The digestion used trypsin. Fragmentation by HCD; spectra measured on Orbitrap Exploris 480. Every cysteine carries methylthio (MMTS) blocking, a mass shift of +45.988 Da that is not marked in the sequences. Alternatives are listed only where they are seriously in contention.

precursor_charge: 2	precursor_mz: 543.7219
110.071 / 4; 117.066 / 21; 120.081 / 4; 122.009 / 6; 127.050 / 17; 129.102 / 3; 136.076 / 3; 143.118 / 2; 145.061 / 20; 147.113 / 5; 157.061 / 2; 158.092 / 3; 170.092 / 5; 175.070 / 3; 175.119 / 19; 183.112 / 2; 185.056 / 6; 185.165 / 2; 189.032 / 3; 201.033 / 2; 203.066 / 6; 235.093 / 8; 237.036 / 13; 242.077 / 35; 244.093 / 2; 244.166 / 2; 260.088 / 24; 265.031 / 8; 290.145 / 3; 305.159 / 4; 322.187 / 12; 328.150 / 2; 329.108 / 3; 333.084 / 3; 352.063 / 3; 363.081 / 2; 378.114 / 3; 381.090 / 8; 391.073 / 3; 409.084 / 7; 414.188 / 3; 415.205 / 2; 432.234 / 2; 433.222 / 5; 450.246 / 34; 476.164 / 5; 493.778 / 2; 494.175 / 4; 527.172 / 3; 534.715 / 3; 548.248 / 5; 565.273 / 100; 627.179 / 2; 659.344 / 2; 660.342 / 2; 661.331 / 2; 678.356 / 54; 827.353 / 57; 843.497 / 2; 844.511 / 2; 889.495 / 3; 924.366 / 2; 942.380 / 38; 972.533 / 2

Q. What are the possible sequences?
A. GSDCIDQFR (99%)

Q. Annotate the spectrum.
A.
y(4): 565.273
y(6): 827.353
y(5): 678.356
y(7): 942.380
b(3)-H2O: 242.077
y(3): 450.246
b(3): 260.088
a(2): 117.066
b(2): 145.061
y(1): 175.119
b(2)-H2O: 127.050
DC-CO internal: 237.036
y(2): 322.187
DC internal: 265.031
a(4): 381.090
b(4): 409.084
SD internal: 203.066
SD-H2O internal: 185.056
y(4)-NH3: 548.248
y(3)-NH3: 433.222
F immonium: 120.081
y(2)-NH3: 305.159
b(4)-H2O: 391.073
precursor-H2O++: 534.715
SD-CO internal: 175.070
SDC internal: 352.063
y(1)-NH3: 158.092
DCI internal: 378.114
y(7)-H2O: 924.366
y(5)-H2O: 660.342
y(5)-NH3: 661.331
DQ internal: 244.093
y(3)-H2O: 432.234

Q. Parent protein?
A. Mitochondrial intermembrane space import and assembly protein 40 (Chchd4, Q5BJN5), residues 84 to 92 (other genes whose proteins hold it: 1).

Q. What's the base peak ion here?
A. You are looking at y(4) at m/z 565.273, which corresponds to the last 4 residues (DQFR), charge 1+.